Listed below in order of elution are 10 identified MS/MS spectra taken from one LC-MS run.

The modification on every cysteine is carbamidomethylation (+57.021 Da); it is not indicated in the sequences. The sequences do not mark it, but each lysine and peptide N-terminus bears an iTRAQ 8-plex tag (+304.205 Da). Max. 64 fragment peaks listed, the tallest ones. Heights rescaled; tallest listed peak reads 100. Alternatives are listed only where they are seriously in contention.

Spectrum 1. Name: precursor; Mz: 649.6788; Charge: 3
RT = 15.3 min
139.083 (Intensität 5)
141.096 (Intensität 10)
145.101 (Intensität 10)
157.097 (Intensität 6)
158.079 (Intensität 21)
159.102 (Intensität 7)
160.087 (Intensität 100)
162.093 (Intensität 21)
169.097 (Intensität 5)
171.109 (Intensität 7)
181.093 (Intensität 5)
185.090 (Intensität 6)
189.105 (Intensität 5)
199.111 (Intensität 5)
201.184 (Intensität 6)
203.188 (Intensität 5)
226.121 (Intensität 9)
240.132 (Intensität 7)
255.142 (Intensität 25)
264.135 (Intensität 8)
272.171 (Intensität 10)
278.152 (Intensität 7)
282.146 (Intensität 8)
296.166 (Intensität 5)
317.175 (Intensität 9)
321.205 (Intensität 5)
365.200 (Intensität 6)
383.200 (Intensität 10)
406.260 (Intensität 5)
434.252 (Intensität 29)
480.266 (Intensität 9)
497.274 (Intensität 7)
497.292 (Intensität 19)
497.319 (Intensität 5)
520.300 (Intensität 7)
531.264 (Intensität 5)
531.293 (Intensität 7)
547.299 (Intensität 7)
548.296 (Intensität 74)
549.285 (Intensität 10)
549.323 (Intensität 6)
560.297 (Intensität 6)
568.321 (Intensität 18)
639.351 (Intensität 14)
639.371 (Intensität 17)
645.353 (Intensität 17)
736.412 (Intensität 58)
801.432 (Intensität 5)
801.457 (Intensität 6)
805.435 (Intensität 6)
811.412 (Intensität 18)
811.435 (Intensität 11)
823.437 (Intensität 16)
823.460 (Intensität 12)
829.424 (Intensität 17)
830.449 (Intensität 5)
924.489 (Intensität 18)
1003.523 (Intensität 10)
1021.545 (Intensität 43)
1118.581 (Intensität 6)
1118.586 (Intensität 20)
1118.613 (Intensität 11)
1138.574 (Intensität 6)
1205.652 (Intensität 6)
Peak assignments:
- 272.171: y2
- 497.292: y4
- 568.321: y5
- 639.351: y6
- 736.412: y7
- 823.437: y8
- 924.489: y9
- 1021.545: y10
- 1118.586: y11
- 434.252: b1
- 548.296: b2
- 645.353: b3
- 829.424: b5
- 255.142: y2-NH3
- 383.200: y3-NH3
- 480.266: y4-NH3
- 805.435: y8-H2O
- 1003.523: y10-H2O
- 531.264: b2-NH3
- 811.435: b5-H2O
- 406.260: a1
- 520.300: a2
- 157.097: int PS-CO
- 169.097: int PA
- 185.090: int PS
- 240.132: int PAA
- 264.135: int PPS-H2O
- 282.146: int PPS
Assignment: ENPPSPPTSPAAPQPR, confident, 99%

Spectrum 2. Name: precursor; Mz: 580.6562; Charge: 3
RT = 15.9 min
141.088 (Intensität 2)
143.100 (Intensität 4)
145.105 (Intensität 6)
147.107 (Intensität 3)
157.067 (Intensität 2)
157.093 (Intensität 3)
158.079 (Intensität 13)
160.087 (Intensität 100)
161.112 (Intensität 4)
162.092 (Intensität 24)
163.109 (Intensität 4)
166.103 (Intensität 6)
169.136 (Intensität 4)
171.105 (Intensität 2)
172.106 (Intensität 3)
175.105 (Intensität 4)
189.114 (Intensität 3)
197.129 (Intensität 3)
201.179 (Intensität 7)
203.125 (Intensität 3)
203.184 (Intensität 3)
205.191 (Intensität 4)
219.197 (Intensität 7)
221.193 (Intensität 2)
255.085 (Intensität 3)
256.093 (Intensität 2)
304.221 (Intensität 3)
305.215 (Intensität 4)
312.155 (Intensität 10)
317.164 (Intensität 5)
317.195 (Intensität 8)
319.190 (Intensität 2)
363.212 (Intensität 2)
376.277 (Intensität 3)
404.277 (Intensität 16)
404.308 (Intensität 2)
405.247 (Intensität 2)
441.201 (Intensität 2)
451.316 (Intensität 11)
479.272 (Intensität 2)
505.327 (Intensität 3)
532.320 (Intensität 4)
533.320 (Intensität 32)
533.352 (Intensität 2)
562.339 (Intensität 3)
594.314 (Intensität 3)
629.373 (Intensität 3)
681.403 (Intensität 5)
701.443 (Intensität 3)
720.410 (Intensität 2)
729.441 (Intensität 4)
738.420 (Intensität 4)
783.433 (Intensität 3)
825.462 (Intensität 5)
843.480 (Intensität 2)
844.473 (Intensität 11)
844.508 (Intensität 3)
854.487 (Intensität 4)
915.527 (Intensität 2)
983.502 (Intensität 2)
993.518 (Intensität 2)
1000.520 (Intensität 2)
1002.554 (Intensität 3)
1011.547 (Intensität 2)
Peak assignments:
- 451.316: y1
- 681.403: y3
- 738.420: y4
- 825.462: y5
- 404.277: b1
- 533.320: b2
- 729.441: b4
- 844.473: b5
- 915.527: b6
- 1002.554: b7
- 562.339: y2-H2O
- 720.410: y4-H2O
- 993.518: y7-H2O
- 376.277: a1
- 505.327: a2
- 701.443: a4
- 312.155: int PVD
Assignment: VEPVDASGTEK, confident, 99%

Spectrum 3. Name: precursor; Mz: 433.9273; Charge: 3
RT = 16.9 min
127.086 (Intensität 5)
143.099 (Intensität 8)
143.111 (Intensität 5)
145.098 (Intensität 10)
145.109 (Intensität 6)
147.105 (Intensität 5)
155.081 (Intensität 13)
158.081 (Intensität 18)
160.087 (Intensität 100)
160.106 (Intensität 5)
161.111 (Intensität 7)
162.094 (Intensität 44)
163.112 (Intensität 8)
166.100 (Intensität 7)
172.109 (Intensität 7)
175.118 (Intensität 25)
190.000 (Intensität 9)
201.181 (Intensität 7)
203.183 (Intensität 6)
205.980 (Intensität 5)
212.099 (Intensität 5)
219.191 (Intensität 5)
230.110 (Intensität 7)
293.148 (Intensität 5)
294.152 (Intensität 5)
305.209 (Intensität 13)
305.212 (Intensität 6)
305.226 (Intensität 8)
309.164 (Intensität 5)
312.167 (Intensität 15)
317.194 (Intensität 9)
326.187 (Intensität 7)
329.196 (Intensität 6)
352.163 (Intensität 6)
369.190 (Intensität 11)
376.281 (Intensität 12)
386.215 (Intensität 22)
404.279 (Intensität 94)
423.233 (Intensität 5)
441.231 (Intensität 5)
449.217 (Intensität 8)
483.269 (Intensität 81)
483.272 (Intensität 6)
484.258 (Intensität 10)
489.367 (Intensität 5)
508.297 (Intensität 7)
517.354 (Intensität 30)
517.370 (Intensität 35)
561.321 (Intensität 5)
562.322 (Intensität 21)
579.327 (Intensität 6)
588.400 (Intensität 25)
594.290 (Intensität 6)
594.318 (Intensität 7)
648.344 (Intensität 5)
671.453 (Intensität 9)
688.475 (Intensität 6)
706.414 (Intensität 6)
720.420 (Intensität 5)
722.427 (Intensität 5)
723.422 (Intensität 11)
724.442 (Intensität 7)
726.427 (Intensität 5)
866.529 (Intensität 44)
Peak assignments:
- 175.118: y1
- 329.196: y3
- 386.215: y4
- 483.269: y5
- 404.279: b1
- 517.370: b2
- 588.400: b3
- 312.167: y3-NH3
- 369.190: y4-NH3
- 594.290: y6-NH3
- 376.281: a1
- 489.367: a2
- 305.212: intact tag
Assignment: VLATQPGPGR, confident, 99%

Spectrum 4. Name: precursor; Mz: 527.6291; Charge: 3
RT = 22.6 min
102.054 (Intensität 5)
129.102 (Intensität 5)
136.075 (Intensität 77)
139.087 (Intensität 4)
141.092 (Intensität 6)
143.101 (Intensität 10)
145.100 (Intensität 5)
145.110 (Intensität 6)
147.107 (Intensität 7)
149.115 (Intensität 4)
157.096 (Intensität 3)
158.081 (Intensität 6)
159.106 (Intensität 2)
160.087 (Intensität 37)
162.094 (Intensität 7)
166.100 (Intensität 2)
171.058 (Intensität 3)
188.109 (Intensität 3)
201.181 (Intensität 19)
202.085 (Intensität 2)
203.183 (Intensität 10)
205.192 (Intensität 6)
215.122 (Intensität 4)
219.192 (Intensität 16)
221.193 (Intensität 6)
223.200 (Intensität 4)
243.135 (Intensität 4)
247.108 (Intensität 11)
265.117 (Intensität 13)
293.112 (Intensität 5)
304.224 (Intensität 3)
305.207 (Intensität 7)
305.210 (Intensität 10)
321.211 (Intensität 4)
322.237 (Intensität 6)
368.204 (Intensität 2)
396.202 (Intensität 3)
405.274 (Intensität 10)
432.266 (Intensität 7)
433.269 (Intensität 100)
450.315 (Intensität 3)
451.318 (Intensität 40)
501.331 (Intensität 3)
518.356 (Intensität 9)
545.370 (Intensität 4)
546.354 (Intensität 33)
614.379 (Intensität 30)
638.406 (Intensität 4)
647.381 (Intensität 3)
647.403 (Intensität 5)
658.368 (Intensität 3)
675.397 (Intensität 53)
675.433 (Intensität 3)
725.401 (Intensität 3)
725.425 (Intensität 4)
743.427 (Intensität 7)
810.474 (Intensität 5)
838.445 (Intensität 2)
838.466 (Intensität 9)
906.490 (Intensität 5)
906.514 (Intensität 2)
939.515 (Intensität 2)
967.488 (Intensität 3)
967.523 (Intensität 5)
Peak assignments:
- 451.318: y1
- 614.379: y2
- 743.427: y3
- 906.490: y4
- 433.269: b1
- 546.354: b2
- 675.397: b3
- 838.466: b4
- 967.488: b5
- 725.425: y3-H2O
- 658.368: b3-NH3
- 405.274: a1
- 518.356: a2
- 647.403: a3
- 243.135: int IE
- 265.117: int EY-CO
- 293.112: int EY
- 102.054: immonium E
- 136.075: immonium Y
- 305.210: intact tag
Assignment: QIEYEYK, confident, 99%

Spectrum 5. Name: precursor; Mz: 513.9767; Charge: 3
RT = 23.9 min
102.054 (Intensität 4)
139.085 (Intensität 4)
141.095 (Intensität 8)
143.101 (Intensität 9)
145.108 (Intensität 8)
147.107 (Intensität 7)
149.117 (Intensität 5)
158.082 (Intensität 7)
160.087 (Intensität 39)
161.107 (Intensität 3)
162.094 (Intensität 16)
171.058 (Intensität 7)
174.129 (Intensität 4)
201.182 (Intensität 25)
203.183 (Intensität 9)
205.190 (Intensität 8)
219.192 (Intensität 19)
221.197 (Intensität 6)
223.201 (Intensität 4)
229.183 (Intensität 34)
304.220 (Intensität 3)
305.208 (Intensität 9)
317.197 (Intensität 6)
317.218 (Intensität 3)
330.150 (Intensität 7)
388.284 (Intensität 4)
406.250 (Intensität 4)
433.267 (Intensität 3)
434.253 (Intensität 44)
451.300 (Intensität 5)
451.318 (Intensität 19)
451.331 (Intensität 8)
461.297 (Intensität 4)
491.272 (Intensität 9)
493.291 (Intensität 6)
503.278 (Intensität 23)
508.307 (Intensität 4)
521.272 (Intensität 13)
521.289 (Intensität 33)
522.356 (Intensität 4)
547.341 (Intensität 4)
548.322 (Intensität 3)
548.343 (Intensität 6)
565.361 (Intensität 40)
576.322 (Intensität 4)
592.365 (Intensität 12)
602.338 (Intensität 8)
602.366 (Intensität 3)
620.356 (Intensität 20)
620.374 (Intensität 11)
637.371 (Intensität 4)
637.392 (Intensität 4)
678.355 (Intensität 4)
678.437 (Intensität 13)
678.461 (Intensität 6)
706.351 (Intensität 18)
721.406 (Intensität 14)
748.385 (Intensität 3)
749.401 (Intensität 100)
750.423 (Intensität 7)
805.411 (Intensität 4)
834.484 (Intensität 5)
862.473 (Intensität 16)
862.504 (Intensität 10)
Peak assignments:
- 451.318: y1
- 565.361: y2
- 678.437: y3
- 434.253: b1
- 521.289: b2
- 620.356: b3
- 749.401: b4
- 862.473: b5
- 548.343: y2-NH3
- 503.278: b2-H2O
- 602.338: b3-H2O
- 493.291: a2
- 592.365: a3
- 721.406: a4
- 834.484: a5
- 508.307: prec-NH3^3
- 102.054: immonium E
Assignment: ESVEIINK, confident, 99%

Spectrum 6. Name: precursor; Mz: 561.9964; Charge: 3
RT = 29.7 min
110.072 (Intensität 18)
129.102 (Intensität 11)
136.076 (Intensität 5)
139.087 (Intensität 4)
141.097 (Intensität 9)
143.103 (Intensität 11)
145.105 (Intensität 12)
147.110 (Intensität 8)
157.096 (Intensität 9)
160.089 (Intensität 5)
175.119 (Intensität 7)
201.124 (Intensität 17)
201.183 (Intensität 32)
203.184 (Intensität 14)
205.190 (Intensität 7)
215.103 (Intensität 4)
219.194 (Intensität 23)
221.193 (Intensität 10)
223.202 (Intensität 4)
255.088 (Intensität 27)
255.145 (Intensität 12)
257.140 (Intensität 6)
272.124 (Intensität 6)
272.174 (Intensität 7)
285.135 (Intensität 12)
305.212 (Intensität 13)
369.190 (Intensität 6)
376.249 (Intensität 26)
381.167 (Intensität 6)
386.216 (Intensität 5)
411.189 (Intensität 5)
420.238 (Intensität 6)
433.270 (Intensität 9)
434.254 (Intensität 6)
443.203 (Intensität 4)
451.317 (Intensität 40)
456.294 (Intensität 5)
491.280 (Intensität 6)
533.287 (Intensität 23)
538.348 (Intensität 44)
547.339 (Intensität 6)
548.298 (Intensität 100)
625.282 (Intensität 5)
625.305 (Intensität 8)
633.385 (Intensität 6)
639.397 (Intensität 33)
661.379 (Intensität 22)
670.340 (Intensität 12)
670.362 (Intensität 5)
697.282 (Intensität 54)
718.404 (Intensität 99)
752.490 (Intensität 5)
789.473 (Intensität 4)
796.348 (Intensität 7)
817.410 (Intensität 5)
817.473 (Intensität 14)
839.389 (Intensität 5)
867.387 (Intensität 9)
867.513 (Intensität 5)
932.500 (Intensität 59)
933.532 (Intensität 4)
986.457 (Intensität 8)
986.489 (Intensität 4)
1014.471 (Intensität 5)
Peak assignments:
- 451.317: y1
- 538.348: y2
- 639.397: y3
- 752.490: y4
- 867.513: y5
- 434.254: y5^2
- 376.249: b1
- 433.270: b2
- 548.298: b3
- 661.379: b4
- 718.404: b5
- 817.473: b6
- 932.500: b7
- 633.385: a4
- 789.473: a6
- 129.102: int GV-CO
- 157.096: int GV
- 215.103: int VD
- 272.124: int GVD
- 305.212: intact tag
Assignment: AGDLGVDLTSK, confident, 99%

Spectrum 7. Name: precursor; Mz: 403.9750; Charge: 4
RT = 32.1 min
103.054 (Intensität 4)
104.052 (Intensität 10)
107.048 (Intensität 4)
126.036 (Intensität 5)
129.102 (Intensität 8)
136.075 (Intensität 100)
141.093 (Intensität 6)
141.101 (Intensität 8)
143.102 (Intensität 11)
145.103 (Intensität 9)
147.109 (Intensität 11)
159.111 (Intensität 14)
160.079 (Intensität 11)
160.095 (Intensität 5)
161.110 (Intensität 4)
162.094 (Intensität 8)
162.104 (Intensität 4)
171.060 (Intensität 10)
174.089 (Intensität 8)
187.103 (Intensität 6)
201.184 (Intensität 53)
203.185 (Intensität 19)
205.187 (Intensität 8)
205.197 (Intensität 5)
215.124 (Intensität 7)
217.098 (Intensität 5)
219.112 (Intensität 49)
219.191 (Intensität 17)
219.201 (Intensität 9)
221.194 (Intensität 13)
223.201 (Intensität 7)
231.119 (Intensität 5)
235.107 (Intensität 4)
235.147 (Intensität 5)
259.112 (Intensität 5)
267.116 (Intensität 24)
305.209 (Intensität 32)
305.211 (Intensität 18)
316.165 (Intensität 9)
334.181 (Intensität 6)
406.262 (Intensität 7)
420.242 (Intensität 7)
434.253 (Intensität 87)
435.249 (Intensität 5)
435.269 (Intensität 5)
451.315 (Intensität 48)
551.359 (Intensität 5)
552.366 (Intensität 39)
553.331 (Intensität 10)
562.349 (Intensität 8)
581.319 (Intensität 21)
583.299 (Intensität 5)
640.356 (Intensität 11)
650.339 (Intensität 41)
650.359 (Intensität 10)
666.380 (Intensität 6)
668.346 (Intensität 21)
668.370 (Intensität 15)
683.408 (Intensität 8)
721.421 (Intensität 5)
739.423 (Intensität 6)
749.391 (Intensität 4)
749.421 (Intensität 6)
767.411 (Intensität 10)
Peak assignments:
- 451.315: y1
- 552.366: y2
- 683.408: y3
- 434.253: b1
- 581.319: b2
- 668.346: b3
- 767.411: b4
- 666.380: y3-NH3
- 650.339: b3-H2O
- 749.421: b4-H2O
- 406.262: a1
- 553.331: a2
- 640.356: a3
- 739.423: a4
- 235.107: int FS
- 104.052: immonium M
- 136.075: immonium Y
- 305.211: intact tag
Assignment: EFSVYMTK, confident, 99%

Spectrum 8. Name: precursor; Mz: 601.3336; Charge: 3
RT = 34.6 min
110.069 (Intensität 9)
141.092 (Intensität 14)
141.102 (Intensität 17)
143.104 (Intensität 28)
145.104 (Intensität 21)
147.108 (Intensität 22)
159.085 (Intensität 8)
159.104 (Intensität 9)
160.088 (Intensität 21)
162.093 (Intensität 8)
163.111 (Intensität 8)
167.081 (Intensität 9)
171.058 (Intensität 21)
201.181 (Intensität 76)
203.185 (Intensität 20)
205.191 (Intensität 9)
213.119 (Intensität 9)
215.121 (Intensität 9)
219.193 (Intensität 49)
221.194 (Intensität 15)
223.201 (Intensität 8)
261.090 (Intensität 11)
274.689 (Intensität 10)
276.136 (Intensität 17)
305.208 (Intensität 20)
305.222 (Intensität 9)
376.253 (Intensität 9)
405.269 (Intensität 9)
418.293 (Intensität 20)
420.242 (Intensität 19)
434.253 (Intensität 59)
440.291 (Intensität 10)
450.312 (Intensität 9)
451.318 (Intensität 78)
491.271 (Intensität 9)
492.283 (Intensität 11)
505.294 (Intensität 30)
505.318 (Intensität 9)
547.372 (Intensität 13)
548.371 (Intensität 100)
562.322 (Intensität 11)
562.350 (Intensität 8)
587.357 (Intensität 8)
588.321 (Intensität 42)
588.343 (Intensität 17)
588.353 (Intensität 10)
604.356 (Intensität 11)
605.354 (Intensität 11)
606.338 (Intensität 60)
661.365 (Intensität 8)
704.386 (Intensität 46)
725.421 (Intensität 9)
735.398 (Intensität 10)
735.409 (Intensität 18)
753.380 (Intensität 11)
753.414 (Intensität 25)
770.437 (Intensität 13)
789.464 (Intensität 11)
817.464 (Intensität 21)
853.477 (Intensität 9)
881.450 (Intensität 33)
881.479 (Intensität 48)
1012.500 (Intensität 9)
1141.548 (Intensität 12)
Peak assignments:
- 451.318: y1
- 548.371: y2
- 274.689: y2^2
- 434.253: b1
- 505.294: b2
- 606.338: b3
- 753.414: b4
- 881.479: b5
- 1012.500: b6
- 1141.548: b7
- 588.321: b3-H2O
- 735.398: b4-H2O
- 853.477: a5
Assignment: EATFQMELPK, confident, 99%

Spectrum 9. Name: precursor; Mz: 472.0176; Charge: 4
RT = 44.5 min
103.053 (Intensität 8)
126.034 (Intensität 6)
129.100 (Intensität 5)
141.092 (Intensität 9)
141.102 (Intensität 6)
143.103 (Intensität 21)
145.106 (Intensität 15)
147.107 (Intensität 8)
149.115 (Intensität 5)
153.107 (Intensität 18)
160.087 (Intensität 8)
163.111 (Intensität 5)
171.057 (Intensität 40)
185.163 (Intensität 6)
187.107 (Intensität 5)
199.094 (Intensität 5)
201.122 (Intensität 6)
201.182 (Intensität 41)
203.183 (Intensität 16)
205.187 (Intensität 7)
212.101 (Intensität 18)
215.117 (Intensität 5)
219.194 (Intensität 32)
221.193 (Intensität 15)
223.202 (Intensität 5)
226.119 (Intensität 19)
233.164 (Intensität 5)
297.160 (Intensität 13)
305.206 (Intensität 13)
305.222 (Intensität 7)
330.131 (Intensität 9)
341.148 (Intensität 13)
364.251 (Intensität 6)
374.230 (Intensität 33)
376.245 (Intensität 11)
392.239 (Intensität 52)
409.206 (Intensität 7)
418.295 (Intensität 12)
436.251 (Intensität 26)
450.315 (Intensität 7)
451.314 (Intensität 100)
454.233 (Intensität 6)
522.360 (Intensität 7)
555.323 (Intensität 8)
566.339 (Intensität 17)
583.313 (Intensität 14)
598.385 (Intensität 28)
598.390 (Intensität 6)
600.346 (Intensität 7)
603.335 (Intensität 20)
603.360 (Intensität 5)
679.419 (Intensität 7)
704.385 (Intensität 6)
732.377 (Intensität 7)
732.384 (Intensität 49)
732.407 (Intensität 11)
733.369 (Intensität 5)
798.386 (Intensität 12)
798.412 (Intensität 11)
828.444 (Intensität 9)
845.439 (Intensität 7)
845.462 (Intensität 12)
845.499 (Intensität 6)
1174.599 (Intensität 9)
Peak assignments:
- 451.314: y1
- 598.385: y2
- 392.239: b1
- 603.335: b3
- 732.384: b4
- 845.462: b5
- 1174.599: b8
- 828.444: b5-NH3
- 364.251: a1
- 704.385: a4
Assignment: SPNELVDDLFK, confident, 99%

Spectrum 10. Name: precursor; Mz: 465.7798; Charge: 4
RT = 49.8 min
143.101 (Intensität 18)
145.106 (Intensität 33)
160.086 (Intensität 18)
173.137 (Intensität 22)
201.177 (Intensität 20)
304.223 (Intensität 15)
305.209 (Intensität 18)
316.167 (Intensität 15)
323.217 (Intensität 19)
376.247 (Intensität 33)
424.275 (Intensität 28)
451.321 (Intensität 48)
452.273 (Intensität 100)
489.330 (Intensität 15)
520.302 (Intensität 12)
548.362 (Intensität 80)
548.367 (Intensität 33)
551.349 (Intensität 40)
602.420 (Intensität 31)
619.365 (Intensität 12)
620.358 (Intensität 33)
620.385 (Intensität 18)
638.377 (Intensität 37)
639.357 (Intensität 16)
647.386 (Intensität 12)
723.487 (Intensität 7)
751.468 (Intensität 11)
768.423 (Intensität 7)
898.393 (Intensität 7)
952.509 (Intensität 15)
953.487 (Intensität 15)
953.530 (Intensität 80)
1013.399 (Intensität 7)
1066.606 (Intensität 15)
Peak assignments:
- 451.321: y1
- 548.367: y2
- 452.273: b1
- 551.349: b2
- 638.377: b3
- 751.468: b4
- 953.530: b6
- 1066.606: b7
Assignment: FVSISDLFVPK, confident, 99%

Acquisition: The biological source of the sample is Mus musculus. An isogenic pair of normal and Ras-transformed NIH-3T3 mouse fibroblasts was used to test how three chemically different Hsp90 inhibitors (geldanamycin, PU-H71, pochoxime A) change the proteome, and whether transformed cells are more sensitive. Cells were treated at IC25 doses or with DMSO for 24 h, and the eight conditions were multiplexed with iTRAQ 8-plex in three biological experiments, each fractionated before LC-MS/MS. Cell pellets after 24 h inhibitor or DMSO treatment; tryptic digestion, iTRAQ 8-plex labelling, peptide fractionation, LC-MS/MS on TripleTOF 5600, quantification with ProteinPilot. The sample: material: cultured fibroblast cells; time: 24 h treatment; medium: DMEM with 10% fetal bovine serum; mixed in run: normal NIH-3T3 and Ras-transformed NIH-3T3 cells treated with vehicle (DMSO), geldanamycin, PU-H71 or pochoxime A. Peptides were generated by digestion with trypsin. The instrument used was TripleTOF 5600.